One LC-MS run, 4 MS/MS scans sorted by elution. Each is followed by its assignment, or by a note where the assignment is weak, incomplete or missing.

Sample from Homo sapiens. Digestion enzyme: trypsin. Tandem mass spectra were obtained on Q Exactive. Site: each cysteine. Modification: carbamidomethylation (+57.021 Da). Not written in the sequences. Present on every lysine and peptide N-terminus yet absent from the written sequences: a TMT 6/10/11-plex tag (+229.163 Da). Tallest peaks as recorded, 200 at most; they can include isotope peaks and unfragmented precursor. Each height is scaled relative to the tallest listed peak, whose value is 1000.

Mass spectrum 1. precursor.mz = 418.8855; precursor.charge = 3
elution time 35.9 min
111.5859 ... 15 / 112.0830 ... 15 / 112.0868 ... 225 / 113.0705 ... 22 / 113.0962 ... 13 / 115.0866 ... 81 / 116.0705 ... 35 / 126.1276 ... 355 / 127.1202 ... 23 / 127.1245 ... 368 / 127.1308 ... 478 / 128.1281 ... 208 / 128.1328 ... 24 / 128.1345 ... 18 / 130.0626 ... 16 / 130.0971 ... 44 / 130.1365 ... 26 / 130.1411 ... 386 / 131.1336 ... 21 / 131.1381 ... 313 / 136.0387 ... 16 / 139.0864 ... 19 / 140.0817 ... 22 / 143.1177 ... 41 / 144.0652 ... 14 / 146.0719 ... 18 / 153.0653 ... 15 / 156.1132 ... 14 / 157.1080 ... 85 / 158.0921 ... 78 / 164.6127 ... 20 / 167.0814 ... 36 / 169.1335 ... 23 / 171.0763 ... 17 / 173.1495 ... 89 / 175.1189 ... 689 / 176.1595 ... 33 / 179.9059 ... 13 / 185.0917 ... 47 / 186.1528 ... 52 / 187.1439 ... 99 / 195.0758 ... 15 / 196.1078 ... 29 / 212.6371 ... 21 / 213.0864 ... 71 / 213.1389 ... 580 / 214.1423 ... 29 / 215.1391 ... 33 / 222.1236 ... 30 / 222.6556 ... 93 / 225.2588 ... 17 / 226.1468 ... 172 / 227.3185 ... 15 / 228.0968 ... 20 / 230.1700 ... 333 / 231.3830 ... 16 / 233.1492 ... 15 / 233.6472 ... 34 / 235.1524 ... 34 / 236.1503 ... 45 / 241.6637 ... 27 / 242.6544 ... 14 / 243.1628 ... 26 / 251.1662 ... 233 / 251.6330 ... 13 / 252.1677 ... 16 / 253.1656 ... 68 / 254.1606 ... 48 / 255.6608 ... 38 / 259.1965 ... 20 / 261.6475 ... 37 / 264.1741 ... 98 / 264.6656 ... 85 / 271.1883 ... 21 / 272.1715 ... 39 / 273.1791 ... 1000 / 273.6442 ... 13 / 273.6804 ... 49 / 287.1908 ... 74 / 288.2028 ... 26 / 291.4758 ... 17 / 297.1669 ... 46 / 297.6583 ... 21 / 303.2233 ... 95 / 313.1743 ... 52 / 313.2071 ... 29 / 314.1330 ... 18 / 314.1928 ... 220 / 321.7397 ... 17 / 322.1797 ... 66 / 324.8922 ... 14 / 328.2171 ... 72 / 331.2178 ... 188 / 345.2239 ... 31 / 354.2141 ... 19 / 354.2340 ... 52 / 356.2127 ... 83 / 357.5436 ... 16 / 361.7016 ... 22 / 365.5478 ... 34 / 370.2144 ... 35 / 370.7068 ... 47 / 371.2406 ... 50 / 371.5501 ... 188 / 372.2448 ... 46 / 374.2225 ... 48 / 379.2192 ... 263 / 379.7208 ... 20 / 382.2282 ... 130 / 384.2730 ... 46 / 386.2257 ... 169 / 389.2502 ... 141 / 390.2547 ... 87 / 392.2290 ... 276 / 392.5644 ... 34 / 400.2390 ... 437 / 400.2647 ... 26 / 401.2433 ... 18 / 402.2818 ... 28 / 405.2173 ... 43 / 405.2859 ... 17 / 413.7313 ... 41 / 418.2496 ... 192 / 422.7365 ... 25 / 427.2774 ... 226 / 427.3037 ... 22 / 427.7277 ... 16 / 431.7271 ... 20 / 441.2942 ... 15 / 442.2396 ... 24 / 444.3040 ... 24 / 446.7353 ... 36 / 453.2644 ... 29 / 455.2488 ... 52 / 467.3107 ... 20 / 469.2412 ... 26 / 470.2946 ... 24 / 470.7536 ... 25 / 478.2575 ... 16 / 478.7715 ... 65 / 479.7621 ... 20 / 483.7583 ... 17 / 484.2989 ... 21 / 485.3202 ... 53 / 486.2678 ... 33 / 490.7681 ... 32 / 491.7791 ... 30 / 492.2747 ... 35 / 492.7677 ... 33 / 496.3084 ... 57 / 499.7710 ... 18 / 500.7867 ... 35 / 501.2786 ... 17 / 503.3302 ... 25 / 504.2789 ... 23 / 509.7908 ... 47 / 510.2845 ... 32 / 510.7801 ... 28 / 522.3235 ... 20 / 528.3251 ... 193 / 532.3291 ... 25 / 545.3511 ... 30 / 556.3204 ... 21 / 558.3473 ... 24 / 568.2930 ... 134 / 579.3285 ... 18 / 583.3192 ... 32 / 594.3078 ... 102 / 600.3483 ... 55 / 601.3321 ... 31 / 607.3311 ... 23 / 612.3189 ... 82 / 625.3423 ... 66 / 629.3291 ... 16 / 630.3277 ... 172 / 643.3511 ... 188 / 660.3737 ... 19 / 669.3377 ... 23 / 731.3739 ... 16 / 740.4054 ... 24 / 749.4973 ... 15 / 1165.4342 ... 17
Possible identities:
  TS[Phospho]PDTLRR (weak)
  T[Phospho]SPDTLRR (very weak)
Localization is not certain.
Interpreted peaks (best match):
mz,ion
112.0868,imm R-NH3
126.1276,reporter
127.1202,reporter
127.1245,reporter
127.1308,reporter
128.1281,reporter
128.1328,reporter
128.1345,reporter
130.1365,reporter
130.1411,reporter
131.1336,reporter
131.1381,reporter
157.1080,y1-H2O
158.0921,y1-NH3
175.1189,y1
185.0917,int. PD-CO
187.1439,int. TL-CO
213.0864,int. PD
215.1391,int. TL
222.6556,y3^2
230.1700,whole tag
264.1741,y4-H2O^2
264.6656,y4-NH3^2
273.1791,y4^2
273.6804,y4^2+i
303.2233,a1
313.2071,y2-H2O
314.1330,int. PDT
314.1928,y2-NH3
322.1797,y5-NH3^2
331.2178,b1
370.2144,y6-H2O^2
370.7068,y6-NH3^2
371.2406,int. TLR
379.2192,y6^2
379.7208,y6^2+i
386.2257,precursor-H3PO4^3
400.2390,b2-H3PO4
401.2433,b2-H3PO4+i
413.7313,y7-H3PO4^2
427.2774,y3-NH3
444.3040,y3
486.2678,int. DTLR
491.7791,b7-H3PO4^2
528.3251,y4-NH3
545.3511,y4
583.3192,int. PDTLR
612.3189,b4-H3PO4
643.3511,y5-NH3
660.3737,y5
740.4054,y6-NH3

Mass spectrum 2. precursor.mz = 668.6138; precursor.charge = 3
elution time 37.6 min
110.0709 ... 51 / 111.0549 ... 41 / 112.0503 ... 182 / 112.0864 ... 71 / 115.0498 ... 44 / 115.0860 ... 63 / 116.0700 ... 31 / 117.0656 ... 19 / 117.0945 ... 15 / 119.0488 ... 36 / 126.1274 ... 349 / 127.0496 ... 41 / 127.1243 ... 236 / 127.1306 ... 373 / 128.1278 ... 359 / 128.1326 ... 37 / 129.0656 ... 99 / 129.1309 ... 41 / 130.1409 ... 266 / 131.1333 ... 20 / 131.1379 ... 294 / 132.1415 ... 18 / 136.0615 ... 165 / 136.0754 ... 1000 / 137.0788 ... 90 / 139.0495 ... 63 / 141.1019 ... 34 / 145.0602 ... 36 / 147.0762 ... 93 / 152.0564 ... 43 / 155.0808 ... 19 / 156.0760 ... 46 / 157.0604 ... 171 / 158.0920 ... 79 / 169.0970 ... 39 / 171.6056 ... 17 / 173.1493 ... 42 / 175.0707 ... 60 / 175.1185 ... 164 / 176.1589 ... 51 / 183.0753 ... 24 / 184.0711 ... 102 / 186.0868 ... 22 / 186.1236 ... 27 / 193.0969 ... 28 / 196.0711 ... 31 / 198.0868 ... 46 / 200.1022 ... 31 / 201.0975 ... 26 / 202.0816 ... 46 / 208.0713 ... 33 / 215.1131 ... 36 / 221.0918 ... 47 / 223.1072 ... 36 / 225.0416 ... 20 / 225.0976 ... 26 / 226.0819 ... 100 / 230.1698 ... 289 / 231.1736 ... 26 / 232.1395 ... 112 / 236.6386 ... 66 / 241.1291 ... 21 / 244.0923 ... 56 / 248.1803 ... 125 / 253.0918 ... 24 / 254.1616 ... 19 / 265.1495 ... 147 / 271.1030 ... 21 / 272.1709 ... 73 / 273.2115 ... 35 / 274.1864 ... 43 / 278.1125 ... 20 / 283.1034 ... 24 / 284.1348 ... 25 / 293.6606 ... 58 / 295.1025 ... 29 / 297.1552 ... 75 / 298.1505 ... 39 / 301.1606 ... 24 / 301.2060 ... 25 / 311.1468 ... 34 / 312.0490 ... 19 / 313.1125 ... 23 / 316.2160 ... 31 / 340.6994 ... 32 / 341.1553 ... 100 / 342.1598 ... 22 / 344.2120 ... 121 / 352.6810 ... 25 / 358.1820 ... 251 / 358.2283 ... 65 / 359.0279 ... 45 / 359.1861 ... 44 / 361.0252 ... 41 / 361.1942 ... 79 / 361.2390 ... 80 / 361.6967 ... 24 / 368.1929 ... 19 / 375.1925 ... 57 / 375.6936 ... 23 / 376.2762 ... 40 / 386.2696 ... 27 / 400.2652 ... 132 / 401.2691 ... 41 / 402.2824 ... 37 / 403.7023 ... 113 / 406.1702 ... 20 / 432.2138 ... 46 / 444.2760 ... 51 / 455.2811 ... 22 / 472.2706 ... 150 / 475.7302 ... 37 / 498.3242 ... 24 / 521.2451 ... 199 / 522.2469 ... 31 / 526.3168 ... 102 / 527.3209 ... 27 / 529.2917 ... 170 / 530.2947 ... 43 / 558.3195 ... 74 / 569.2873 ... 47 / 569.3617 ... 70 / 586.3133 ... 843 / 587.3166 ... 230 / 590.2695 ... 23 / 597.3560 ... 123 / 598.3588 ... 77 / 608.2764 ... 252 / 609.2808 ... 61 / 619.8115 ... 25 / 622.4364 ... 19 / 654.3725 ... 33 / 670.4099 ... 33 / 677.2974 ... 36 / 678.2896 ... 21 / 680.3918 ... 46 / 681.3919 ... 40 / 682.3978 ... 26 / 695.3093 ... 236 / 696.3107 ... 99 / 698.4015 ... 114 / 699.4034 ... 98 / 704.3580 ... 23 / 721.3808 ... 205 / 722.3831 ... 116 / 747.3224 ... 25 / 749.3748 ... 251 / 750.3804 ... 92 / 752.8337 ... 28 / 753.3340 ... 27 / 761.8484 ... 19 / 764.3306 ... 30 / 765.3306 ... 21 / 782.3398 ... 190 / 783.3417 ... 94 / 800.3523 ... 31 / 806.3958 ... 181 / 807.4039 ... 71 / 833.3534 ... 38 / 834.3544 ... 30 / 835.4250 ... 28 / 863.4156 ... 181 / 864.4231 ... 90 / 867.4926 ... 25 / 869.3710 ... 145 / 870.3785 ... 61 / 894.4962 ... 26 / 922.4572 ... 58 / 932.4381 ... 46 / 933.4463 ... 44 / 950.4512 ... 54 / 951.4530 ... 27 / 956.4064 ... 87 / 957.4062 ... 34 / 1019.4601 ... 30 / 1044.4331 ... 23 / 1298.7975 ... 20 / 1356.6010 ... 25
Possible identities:
  NQGGYGGSSSSSSYGS[Phospho]GR (very strong)
Interpreted peaks:
mz,ion
112.0864,imm R-NH3
115.0498,int. GG
117.0656,int. GS-CO
126.1274,reporter
127.0496,int. GS-H2O
127.1243,reporter
127.1306,reporter
128.1278,reporter
128.1326,reporter
129.1309,reporter
130.1409,reporter
131.1333,reporter
131.1379,reporter
132.1415,reporter+i
136.0754,imm Y
137.0788,imm Y+i
145.0602,int. GS
147.0762,int. SS-CO
157.0604,int. SS-H2O
158.0920,y1-NH3
175.0707,int. SS
175.1185,y1
184.0711,int. GGS-H2O
186.0868,int. QG
193.0969,int. GY-CO
202.0816,int. GGS
215.1131,y2-NH3
221.0918,int. GY
230.1698,whole tag
231.1736,whole tag+i
232.1395,y2
278.1125,int. GGY
301.1606,y3-H3PO4
316.2160,a1
344.2120,b1
358.1820,y4-H3PO4
359.1861,y4-H3PO4+i
406.1702,int. QGGY
444.2760,a2
472.2706,b2
521.2451,y5-H3PO4
522.2469,y5-H3PO4+i
529.2917,b3
530.2947,b3+i
558.3195,a4
569.2873,b4-NH3
586.3133,b4
587.3166,b4+i
608.2764,y6-H3PO4
609.2808,y6-H3PO4+i
695.3093,y7-H3PO4
696.3107,y7-H3PO4+i
721.3808,a5
722.3831,a5+i
749.3748,b5
750.3804,b5+i
782.3398,y8-H3PO4
783.3417,y8-H3PO4+i
806.3958,b6
807.4039,b6+i
835.4250,a7
863.4156,b7
864.4231,b7+i
869.3710,y9-H3PO4
870.3785,y9-H3PO4+i
922.4572,a8
932.4381,b8-H2O
933.4463,b8-H2O+i
950.4512,b8
951.4530,b8+i
956.4064,y10-H3PO4
957.4062,y10-H3PO4+i

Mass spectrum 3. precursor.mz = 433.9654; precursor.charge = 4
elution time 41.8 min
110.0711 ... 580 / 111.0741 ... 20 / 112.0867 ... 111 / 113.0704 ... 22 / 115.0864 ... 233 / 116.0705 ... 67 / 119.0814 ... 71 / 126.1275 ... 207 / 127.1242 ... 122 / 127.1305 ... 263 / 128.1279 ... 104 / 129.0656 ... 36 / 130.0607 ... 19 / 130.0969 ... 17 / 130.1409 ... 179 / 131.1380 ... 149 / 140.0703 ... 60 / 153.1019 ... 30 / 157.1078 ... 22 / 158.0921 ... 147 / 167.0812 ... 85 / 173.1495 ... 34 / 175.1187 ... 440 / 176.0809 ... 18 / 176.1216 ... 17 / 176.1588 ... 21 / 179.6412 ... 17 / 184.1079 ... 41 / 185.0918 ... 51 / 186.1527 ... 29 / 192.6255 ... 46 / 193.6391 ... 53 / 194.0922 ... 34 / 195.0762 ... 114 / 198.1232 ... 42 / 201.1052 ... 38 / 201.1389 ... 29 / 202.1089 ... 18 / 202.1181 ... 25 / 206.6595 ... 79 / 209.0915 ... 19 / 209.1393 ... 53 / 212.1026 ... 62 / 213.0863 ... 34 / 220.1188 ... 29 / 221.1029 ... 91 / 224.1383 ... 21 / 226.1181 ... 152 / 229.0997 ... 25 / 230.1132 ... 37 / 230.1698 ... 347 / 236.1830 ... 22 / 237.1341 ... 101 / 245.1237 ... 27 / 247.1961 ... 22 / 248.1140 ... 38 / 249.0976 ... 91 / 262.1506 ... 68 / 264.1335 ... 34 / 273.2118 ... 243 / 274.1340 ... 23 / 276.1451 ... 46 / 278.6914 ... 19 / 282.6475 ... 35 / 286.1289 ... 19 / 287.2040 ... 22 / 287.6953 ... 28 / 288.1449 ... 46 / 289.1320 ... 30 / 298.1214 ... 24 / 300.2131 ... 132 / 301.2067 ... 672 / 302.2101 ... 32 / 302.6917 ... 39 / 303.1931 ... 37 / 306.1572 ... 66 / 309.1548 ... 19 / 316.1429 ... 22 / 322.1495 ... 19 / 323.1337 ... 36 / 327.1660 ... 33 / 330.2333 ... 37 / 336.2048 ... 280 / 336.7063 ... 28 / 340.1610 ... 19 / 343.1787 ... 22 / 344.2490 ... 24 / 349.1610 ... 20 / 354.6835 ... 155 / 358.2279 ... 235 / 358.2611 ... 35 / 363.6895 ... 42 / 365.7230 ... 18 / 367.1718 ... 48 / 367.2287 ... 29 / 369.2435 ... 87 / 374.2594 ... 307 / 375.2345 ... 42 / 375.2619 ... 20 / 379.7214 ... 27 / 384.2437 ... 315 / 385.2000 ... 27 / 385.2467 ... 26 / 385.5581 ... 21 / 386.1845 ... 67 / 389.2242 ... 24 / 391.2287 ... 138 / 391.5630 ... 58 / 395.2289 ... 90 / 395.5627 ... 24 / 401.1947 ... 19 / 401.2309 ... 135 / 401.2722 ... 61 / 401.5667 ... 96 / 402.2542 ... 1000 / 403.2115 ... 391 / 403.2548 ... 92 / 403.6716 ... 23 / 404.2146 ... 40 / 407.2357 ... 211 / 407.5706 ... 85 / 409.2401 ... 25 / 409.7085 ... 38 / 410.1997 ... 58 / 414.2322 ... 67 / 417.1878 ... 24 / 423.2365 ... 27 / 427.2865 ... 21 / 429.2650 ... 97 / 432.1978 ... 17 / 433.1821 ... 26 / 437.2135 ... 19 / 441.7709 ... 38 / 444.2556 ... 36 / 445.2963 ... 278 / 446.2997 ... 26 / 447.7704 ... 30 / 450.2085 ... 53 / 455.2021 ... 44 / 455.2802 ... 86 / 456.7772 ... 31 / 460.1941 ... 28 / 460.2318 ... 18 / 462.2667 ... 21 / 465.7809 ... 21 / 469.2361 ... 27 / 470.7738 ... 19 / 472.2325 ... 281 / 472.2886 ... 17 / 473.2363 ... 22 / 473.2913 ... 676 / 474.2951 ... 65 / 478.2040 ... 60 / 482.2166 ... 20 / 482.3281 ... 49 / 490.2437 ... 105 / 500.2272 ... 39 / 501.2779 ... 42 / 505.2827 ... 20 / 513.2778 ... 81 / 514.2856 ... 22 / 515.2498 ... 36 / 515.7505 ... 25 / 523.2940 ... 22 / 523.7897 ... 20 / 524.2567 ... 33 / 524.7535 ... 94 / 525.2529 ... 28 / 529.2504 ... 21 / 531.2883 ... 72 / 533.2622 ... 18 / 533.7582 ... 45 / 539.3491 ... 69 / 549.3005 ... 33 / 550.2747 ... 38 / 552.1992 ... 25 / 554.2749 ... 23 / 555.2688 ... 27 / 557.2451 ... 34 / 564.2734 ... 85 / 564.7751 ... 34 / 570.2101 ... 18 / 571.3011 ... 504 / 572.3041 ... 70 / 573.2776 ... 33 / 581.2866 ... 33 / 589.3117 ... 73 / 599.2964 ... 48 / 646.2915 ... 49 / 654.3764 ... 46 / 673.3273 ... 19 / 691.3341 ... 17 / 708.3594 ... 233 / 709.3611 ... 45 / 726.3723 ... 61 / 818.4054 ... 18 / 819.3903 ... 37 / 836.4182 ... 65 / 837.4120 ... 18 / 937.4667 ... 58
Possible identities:
  ATAPQTQHVS[Phospho]PMR (strong)
Interpreted peaks:
mz,ion
110.0711,imm H
111.0741,imm H+i
112.0867,imm R-NH3
126.1275,reporter
127.1242,reporter
127.1305,reporter
128.1279,reporter
130.1409,reporter
131.1380,reporter
157.1078,y1-H2O
158.0921,y1-NH3
175.1187,y1
176.1216,y1+i
198.1232,int. PQ-CO
201.1052,int. PM-CO
202.1181,int. QT-CO
209.1393,int. HV-CO
212.1026,int. QT-H2O
226.1181,int. PQ
229.0997,int. PM
230.1132,int. QT
230.1698,whole tag
237.1341,int. HV
273.2118,a1
289.1320,y2-NH3
301.2067,b1
302.2101,b1+i
306.1572,y2
309.1548,int. PQT-H2O
327.1660,int. PQT
349.1610,int. TQH-H2O
354.6835,y6-H3PO4^2
367.1718,int. TQH
374.2594,a2
375.2619,a2+i
384.2437,b2-H2O
385.2000,y3-H2O
385.2467,b2-H2O+i
386.1845,y3-NH3
402.2542,b2
403.2115,y3
403.2548,b2+i
403.6716,y6^2
404.2146,y3+i
445.2963,a3
446.2997,a3+i
455.2802,b3-H2O
469.2361,y8-H3PO4^2
472.2325,y4-H3PO4
473.2363,y4-H3PO4+i
473.2913,b3
474.2951,b3+i
533.2622,y9-H3PO4^2
552.1992,y4-H2O
570.2101,y4
571.3011,y5-H3PO4
572.3041,y5-H3PO4+i
708.3594,y6-H3PO4
709.3611,y6-H3PO4+i
836.4182,y7-H3PO4
937.4667,y8-H3PO4

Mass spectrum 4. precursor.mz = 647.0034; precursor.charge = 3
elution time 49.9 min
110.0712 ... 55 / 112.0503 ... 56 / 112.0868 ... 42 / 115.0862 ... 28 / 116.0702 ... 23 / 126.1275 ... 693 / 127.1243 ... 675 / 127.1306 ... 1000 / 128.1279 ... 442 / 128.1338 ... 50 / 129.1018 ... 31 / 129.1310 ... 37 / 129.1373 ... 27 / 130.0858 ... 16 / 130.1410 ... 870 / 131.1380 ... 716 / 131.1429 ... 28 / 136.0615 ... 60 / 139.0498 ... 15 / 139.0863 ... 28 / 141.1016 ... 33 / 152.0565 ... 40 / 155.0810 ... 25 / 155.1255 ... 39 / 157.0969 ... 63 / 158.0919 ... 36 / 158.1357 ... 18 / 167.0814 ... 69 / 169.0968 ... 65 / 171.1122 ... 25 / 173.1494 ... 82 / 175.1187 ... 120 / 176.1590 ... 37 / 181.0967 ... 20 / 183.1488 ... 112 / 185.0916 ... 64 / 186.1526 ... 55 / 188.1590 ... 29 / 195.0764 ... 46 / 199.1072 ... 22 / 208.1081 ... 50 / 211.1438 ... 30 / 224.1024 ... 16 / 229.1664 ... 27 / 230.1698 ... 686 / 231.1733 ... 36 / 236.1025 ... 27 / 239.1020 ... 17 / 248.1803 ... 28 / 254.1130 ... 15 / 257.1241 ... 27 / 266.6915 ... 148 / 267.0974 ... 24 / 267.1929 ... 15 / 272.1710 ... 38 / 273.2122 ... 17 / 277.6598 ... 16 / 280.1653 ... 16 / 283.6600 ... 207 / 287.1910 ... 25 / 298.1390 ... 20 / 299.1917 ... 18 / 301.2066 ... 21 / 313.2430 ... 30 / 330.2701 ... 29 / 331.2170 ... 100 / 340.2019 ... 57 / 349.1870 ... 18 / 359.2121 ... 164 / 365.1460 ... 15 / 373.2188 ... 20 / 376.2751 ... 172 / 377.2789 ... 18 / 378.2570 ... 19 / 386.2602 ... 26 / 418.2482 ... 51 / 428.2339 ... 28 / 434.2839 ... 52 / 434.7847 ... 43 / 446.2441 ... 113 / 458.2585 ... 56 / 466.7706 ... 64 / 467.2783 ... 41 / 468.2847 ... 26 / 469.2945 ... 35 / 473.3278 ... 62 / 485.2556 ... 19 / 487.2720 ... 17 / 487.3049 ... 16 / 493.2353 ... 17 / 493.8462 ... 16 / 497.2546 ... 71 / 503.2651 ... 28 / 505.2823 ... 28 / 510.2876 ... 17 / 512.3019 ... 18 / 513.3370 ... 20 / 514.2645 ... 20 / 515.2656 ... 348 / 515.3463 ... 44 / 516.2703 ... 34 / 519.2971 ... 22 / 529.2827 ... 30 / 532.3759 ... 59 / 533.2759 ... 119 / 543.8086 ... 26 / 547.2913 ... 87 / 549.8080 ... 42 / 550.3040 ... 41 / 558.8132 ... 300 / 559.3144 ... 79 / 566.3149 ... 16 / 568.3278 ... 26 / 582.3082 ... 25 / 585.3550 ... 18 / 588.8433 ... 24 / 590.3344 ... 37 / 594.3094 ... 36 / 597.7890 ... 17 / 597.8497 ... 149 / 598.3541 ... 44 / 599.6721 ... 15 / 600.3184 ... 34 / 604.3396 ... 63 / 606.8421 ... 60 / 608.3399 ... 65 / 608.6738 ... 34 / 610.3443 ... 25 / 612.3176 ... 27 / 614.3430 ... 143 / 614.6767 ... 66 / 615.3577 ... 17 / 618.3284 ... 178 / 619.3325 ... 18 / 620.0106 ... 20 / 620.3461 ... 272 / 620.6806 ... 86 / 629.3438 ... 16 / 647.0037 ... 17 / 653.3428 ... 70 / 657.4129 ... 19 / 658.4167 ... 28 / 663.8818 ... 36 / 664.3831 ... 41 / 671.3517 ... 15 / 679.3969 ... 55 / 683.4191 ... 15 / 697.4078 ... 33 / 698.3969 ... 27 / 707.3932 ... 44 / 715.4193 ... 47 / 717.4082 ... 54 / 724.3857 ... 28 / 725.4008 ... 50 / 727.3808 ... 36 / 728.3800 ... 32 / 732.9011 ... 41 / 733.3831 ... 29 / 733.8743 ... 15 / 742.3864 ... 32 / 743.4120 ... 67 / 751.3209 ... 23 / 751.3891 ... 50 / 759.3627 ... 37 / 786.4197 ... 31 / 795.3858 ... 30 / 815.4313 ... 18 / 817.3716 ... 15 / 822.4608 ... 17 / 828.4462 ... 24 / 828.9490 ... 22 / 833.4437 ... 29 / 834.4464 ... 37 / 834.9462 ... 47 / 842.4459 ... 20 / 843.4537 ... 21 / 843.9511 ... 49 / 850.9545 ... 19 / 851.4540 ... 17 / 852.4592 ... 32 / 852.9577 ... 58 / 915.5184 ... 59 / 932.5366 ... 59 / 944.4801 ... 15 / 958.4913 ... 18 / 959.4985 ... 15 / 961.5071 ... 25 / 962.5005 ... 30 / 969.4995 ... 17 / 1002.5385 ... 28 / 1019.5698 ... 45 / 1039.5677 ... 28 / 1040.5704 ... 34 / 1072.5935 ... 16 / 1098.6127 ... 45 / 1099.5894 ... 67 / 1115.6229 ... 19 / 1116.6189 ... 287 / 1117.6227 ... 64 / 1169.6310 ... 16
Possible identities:
  ESS[Phospho]PIPSPTSDRK (strong)
Interpreted peaks:
mz,ion
112.0868,imm R-NH3
126.1275,reporter
127.1243,reporter
127.1306,reporter
128.1279,reporter
128.1338,reporter
129.1310,reporter
129.1373,reporter
130.1410,reporter
131.1380,reporter
131.1429,reporter
230.1698,whole tag
231.1733,whole tag+i
266.6915,y2^2
267.1929,y2^2+i
331.2170,a1
359.2121,b1
376.2751,y1
377.2789,y1+i
418.2482,y5^2
428.2339,b2-H2O
446.2441,b2
458.2585,y6-NH3^2
466.7706,y6^2
510.2876,y7^2
515.2656,b3-H3PO4
515.3463,y2-NH3
516.2703,b3-H3PO4+i
532.3759,y2
549.8080,y8-H2O^2
558.8132,y8^2
559.3144,y8^2+i
606.8421,y9-NH3^2
612.3176,b4-H3PO4
614.3430,precursor-H3PO4^3
614.6767,precursor-H3PO4^3+i
615.3577,y9^2
647.0037,precursor^3
663.8818,y10^2
664.3831,y10^2+i
698.3969,y11-H3PO4^2
717.4082,y4-NH3
725.4008,b5-H3PO4
733.3831,b12-H3PO4^2
822.4608,b6-H3PO4
932.5366,y6
1002.5385,y7-NH3
1019.5698,y7
1098.6127,y8-H2O
1099.5894,y8-NH3
1116.6189,y8
1117.6227,y8+i